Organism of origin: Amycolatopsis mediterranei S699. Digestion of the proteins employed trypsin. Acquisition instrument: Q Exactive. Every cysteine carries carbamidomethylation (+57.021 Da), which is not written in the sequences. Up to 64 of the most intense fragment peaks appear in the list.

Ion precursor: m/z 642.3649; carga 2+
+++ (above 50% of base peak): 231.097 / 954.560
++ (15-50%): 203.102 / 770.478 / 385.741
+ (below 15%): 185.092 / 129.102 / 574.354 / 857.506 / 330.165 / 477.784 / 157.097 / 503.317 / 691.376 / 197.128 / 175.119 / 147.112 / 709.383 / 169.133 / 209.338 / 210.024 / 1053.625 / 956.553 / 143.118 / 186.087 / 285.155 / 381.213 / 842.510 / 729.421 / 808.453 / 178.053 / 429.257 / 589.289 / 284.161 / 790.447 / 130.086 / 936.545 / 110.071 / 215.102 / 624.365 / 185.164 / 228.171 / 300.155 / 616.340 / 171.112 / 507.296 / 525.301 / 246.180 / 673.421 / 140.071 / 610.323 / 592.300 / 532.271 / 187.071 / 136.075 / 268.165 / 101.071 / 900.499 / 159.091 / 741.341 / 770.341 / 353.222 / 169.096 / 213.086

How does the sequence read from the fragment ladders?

A neutral mass of 1282.715 Da follows from the precursor at m/z 642.3649 with charge 2+.

y ions in order from the C-terminus, measured from water plus a proton (19.018):
y1 147.112: +128.094 = K
y2 246.180: +99.068 = V
y? 503.317: +257.137 = a gap that could be E + K, or R + T
y? 574.354: +71.037 = A
y? 673.421: +99.067 = V
y? 770.478: +97.057 = P
y? 857.506: +87.028 = S
y? 954.560: +97.054 = P
y? 1053.625: +99.065 = V
Gap between the last y ion and the whole peptide (MH+): 230.10 = a gap that could be E + T, or M + V

b series, read from the N-terminus, starting from a proton (1.007):
b2 231.097: +230.090 = a gap that could be E + T, or M + V
b3 330.165: +99.068 = V

These singly charged ions give only part of the sequence: [230.090 Da]VPSPVA[257.137 Da]VK.

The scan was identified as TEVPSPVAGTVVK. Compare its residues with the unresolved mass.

230.090 = TE (calculated 230.090)
257.137 = GTV (calculated 257.138)
Calculated mass 1282.713 Da; observed 1282.715 Da.

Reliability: 99%
Fragment annotation: y1 147.112; y2 246.180; y5 503.317; y6 574.354; y7 673.421; y8 770.478; y8++ 385.741; y9 857.506; y9++ 429.257; y10 954.560; y10++ 477.784; y11 1053.625; b2 231.097; b3 330.165; y1-H2O 129.102; y1-NH3 130.086; y2-H2O 228.171; y10-H2O 936.545; b2-H2O 213.086; a2 203.102; int(VA-CO) 143.118; int(PS-CO) 157.097; int(VP-CO) 169.133; int(VA) 171.112; int(PS) 185.092; int(VP) 197.128; int(PVA) 268.165; int(VPS) 284.161; int(VPSP) 381.213; int(PVAGTV) 525.301